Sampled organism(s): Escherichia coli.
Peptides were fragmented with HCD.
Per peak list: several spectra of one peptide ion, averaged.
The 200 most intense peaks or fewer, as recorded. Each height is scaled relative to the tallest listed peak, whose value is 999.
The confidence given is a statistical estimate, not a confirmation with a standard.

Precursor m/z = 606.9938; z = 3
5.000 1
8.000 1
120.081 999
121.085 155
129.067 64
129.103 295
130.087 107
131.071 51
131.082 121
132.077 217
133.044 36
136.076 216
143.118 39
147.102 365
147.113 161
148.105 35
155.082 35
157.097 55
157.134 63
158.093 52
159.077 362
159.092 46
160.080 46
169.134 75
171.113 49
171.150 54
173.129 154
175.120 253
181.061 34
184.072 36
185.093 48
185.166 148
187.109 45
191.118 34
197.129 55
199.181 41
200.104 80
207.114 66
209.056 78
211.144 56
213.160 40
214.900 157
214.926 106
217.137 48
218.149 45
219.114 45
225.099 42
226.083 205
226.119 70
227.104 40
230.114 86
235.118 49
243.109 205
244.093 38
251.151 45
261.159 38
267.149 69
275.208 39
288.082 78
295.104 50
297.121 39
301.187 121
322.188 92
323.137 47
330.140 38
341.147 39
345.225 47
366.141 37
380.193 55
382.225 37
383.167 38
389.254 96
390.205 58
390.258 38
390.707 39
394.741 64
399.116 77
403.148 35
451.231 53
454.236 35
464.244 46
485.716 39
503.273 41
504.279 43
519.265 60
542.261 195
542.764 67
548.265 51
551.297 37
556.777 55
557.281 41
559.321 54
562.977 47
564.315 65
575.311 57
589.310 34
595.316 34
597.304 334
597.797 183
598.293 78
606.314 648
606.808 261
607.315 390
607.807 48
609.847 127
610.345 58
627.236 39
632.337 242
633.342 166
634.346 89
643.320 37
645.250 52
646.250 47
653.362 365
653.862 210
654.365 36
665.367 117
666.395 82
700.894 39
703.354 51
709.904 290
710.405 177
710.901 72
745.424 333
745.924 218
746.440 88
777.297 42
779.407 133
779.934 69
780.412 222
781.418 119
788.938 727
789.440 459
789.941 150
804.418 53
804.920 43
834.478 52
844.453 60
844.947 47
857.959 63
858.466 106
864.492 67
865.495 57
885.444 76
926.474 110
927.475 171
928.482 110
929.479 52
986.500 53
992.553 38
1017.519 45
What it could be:
1. NQSALSTSIERLSSGLR (prob. 0.99)
Modified residues: none; Molecular formula: C74H131N25O28; Monoisotopic mass: 1817.9595 Da; Bonds covered: 9 of 16; Stretches of unproven order: N1-Q2, S8-E10, R11-S14, G15-L16
Fragment ions: 788.938: y(15)²⁺ | 789.440: y(15)²⁺ M+1 | 653.362: y(12)²⁺ | 745.424: y(14)²⁺ | 709.904: y(13)²⁺ | 175.120: y(1) | 745.924: y(14)²⁺ M+1 | 653.862: y(12)²⁺ M+1 | 226.083: b(2)-NH3 | 243.109: b(2) | 710.405: y(13)²⁺ M+1 | 789.941: y(15)²⁺ M+2 | 609.847: y(11)²⁺ | 710.901: y(13)²⁺ M+2 | 779.934: y(15)-H2O²⁺ | 394.741: y(7)²⁺ | 844.453: y(16)-NH3²⁺ | 610.345: y(11)²⁺ M+1 | 559.321: y(10)²⁺ | 158.093: y(1)-NH3 | 345.225: y(3) | 844.947: y(16)-NH3²⁺ M+1 | 225.099: b(2)-H2O | 700.894: y(13)-H2O²⁺ | 383.167: b(4)-H2O | 330.140: b(3) | 654.365: y(12)²⁺ M+2